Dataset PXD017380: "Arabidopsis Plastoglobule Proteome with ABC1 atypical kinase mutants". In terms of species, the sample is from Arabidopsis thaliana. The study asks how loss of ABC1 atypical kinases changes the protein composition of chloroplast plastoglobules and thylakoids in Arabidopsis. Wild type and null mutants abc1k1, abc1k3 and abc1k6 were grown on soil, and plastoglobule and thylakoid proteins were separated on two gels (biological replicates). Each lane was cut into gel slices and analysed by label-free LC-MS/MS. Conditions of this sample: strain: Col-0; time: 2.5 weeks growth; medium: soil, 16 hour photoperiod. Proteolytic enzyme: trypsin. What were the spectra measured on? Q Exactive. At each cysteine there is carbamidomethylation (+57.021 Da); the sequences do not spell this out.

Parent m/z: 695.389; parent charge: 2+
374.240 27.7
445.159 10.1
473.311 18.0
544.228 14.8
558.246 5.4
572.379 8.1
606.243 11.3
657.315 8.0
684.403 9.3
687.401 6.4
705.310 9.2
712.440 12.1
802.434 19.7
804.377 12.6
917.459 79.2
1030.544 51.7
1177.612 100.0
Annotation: y3 +VQK = 374.240, y5 +VV = 572.379, y6 +D = 687.401, y7 +D = 802.434, y9 +LD = 1030.544, y10 +F = 1177.612, b4 = 473.311, b8 = 917.459, internal-DDDV = 445.159
What it could be: {"IVFLDDDVVVQK": "confident, 99%"}
Theoretical neutral mass: 1388.7551 Da
Matched intensity: 80%
Bonds covered: 8 of 11
Neutral mass: 1388.763 Da